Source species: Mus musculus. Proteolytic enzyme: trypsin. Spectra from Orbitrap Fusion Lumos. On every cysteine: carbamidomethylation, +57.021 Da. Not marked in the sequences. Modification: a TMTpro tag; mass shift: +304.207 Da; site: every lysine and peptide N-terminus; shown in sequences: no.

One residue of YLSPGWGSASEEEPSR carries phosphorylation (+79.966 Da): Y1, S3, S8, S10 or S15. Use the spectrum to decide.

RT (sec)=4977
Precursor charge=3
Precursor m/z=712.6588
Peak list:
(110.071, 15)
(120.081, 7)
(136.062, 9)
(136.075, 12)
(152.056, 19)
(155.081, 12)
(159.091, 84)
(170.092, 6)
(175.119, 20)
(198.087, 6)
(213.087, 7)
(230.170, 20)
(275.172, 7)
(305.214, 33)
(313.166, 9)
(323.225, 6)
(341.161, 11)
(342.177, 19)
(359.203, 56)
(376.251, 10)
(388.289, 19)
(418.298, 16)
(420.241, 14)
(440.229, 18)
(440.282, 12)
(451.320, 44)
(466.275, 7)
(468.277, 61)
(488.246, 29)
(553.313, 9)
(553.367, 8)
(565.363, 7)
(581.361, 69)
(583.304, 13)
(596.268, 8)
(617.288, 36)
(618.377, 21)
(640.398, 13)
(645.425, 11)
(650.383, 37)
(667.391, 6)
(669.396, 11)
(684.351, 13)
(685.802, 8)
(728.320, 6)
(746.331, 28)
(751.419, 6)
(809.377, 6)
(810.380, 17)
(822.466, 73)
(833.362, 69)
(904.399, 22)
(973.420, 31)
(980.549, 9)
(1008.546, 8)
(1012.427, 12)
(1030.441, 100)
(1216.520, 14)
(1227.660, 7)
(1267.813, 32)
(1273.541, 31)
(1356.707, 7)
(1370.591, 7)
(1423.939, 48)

y7 at 833.362 and y8 at 904.399 can be explained by S8 but not by S10. Looking at b5 at 822.466 and b6 at 1008.546, the match is with S8, not with S3. b1 at 468.277, b2 at 581.361 and b5 at 822.466 will fit S8 but will not fit Y1. Result: site S8, YLSPGWGS[Phospho]ASEEEPSR.

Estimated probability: 0.99
Peak assignments: y1 = 175.119, y3 = 359.203, y4 = 488.246, y5 = 617.288, y6 = 746.331, y7 = 833.362, y8 = 904.399, b1 = 468.277, b2 = 581.361, b5 = 822.466, b6 = 1008.546, y3-NH3 = 342.177, y6-H2O = 728.320, y9-H3PO4 = 973.420, y10-H3PO4 = 1030.441, y11-H3PO4 = 1216.520, y12-H3PO4 = 1273.541, y13-H3PO4 = 1370.591, y13-H3PO4^2 = 685.802, b3-H2O = 650.383, a1 = 440.282, a2 = 553.367, a3 = 640.398, a6 = 980.549, internal-PG = 155.081, internal-PGW = 341.161, Imm-Y = 136.075, Imm-W = 159.091, tag ion = 305.214